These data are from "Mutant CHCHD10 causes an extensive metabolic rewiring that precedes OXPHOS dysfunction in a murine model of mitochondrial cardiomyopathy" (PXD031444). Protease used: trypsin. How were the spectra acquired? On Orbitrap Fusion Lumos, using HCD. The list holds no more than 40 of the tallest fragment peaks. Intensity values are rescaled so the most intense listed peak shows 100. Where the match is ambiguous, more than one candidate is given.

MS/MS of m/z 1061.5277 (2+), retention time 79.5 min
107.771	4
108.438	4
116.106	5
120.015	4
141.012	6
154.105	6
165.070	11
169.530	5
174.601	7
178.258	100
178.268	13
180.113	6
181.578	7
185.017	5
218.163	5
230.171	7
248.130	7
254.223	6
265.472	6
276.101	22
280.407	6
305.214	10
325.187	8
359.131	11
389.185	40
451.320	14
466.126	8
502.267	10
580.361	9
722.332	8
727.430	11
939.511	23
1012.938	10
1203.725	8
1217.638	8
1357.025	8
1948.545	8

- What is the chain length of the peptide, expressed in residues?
  Its length is 14 residues.

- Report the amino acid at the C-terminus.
  Residue: lysine (K).

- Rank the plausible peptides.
  M[Oxidation]QLIMLC[Carbamidomethyl]YNPDFEK[TMTpro]
Posterior probability: 0.99
Also possible: -

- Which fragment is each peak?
  y1 +K[TMTpro]: 451.320
y2 +E: 580.361
y3 +F: 727.430
y5 +PD: 939.511
b2 +M[Oxidation]Q: 276.101
b3 +L: 389.185
b4 +I: 502.267
b3-64: 325.187
intact tag: 305.214

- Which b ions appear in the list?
  b2, b3 and b4.

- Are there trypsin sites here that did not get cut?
  No site was missed.